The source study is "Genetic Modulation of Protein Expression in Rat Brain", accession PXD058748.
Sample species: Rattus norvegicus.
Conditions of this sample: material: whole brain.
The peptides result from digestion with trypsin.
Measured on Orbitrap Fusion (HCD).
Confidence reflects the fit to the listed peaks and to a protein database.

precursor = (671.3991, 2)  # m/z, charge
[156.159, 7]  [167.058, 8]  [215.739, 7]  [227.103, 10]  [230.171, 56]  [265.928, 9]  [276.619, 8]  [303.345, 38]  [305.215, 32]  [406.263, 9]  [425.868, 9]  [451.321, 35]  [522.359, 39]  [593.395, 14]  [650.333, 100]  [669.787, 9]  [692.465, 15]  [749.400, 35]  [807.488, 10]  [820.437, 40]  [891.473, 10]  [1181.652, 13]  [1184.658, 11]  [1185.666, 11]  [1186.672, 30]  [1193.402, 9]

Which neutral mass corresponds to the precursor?
1340.784 Da, obtained as 2 × (m/z − 1.00728).

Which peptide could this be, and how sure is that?
(tmtpro)-TEDVAAK(tmtpro)
Confidence in the match: confident

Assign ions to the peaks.
305.215	cleaved tag
406.263	b1
451.321	y1
522.359	y2
593.395	y3
650.333	b3
692.465	y4
749.400	b4
807.488	y5
820.437	b5
891.473	b6

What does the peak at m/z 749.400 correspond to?
m/z 749.400 is due to b4, that is, the first 4 residues (TEDV), charge 1+.

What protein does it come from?
Gap junction gamma-2 protein (Gjc2, Q80XF7), residues 173 to 179 (not unique: other genes encoding it, 1).